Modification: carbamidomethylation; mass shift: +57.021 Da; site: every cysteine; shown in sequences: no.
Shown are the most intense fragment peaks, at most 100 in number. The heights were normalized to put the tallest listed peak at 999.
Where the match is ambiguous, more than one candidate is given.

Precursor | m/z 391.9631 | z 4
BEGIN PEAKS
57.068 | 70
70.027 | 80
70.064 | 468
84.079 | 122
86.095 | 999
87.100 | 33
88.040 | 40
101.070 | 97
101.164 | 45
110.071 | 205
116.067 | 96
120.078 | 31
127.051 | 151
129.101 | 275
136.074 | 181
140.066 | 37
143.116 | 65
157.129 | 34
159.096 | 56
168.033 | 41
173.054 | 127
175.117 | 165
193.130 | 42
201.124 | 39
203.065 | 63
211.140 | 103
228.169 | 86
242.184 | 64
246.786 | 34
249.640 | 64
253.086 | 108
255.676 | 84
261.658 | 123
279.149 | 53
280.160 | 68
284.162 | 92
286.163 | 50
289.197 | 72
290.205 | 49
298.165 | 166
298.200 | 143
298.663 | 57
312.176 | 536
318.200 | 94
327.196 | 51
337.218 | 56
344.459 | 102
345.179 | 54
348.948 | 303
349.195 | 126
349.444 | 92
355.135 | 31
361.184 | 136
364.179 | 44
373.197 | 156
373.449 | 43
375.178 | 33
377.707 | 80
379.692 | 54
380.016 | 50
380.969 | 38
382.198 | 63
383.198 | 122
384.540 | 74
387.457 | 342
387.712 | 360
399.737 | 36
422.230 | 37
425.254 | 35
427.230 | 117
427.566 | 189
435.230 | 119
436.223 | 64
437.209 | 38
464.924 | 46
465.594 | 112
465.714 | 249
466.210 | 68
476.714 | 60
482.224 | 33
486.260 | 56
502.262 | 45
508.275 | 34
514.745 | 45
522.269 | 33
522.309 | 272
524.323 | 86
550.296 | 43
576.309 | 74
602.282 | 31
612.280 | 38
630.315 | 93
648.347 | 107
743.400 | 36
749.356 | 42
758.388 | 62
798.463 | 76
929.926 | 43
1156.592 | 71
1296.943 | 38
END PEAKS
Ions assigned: 175.117 -> y1+ +R, 312.176 -> y2+ +H, 425.254 -> y3+ +I, 522.309 -> y4+ +P, 261.658 -> y4++, 318.200 -> y5++ +L, 798.463 -> y6+ +Y, 399.737 -> y6++, 576.309 -> y9++ +TDH, 384.540 -> y9+++, 427.230 -> y10+++ +K, 464.924 -> y11+++ +L, 348.948 -> y11++++, 173.054 -> b2+ +GD, 630.315 -> b6+, 465.714 -> b8++ +HY, 522.269 -> b9++ +L, 749.356 -> b7-H2O+, 375.178 -> b7-H2O++, 387.457 -> precursor-H2O++++, 242.184 -> int(LK), 70.064 -> immonium P, 84.079 -> immonium K-NH3, 86.095 -> immonium L/I, 88.040 -> immonium D, 110.071 -> immonium H, 136.074 -> immonium Y, 87.100 -> immonium L/I iso1
Suggested sequence: GDLKTDHYLPIHR
Confidence: 99%
Modifications: none
Chemical formula: C70H109N21O20
Theoretical neutral mass: 1563.8158 Da
Intensity explained: 47%
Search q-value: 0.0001
Protein match: ATP synthase subunit beta (L484_025862, W9R2H6)
Protein positions: 180-192
Measured neutral mass: 1563.823 Da
Order not fixed by the main ion series: G1-D2, T5-D6

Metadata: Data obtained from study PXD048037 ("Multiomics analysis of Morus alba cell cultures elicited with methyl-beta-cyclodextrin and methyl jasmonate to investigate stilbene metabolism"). The sample was prepared from Morus alba. The sample: material: suspension culture cells; extract: total protein, phenol extraction, tryptic digest. The protein sample was treated with trypsin for digestion. Instrument used: 6550 iFunnel Q-TOF LC/MS. Fragmentation used: CID.